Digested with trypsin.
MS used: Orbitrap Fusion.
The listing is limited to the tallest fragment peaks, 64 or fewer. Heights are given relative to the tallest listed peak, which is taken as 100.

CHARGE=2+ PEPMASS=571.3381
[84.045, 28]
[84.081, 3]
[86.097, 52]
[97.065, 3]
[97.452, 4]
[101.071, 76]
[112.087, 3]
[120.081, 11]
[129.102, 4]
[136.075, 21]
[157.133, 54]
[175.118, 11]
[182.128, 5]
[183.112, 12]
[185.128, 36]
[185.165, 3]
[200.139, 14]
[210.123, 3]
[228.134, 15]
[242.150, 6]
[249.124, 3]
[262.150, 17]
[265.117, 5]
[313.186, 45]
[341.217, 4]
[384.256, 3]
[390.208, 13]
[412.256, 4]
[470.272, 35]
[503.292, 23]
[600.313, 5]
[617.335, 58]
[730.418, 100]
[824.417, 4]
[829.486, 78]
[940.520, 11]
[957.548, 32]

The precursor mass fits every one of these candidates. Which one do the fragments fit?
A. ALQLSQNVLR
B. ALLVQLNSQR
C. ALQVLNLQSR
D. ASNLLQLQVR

Option C.

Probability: 0.99
Peaks accounted for: 175.118 y1+ | 262.150 y2+ | 390.208 y3+ | 503.292 y4+ | 617.335 y5+ | 730.418 y6+ | 829.486 y7+ | 957.548 y8+ | 185.128 b2+ | 313.186 b3+ | 412.256 b4+ | 600.313 y5-NH3+ | 940.520 y8-NH3+ | 470.272 y8-H2O++ | 157.133 a2+ | 384.256 a4+ | 200.139 internal-QV-CO | 228.134 internal-QV | 242.150 internal-LQ | 341.217 internal-LQV | 84.045 immonium Q-NH3 | 86.097 immonium L/I | 101.071 immonium Q | 112.087 immonium R-NH3